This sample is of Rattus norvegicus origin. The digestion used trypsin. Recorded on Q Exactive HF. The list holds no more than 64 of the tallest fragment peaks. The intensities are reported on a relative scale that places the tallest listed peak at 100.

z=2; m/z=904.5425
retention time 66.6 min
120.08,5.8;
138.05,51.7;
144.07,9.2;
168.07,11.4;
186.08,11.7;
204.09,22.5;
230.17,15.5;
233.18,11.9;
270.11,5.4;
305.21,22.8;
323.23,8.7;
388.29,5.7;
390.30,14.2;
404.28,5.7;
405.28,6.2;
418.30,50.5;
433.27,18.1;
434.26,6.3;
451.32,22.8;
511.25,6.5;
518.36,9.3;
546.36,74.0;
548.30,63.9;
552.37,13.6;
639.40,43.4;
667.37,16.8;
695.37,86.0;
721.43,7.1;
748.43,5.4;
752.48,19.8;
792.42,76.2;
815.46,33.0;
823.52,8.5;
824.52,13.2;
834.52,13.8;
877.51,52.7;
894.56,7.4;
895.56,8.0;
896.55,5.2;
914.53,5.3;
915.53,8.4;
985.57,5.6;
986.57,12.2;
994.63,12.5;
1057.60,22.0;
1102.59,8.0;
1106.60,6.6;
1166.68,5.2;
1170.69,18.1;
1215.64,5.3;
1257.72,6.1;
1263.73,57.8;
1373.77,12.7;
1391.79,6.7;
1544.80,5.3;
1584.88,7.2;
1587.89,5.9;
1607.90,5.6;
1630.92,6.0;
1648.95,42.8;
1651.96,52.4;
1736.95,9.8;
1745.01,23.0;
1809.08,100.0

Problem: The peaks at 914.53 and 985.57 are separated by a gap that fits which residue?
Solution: Delta = 71.04; match: alanine (A) (residue mass 71.04).

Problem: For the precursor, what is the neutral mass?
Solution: Applying (m/z − 1.00728) × 2 yields 1807.070 Da.

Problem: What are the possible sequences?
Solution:
1. [TMTpro]-LQPGDVAAISTK[TMTpro] - 0.99

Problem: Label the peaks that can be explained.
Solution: {"y1+": 451.32, "y2+": 552.37, "y3+": 639.40, "y4+": 752.48, "y5+": 823.52, "y6+": 894.56, "b1+": 418.30, "b2+": 546.36, "b5+": 815.46, "b6+": 914.53, "b7+": 985.57, "y11-NH3+": 1373.77, "a1+": 390.30, "a2+": 518.36, "int. PGD": 270.11, "int. PGDVAA": 511.25, "tag ion": 305.21, "y6+ isotope": 895.56}

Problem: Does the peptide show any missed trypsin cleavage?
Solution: Missed cleavages: none.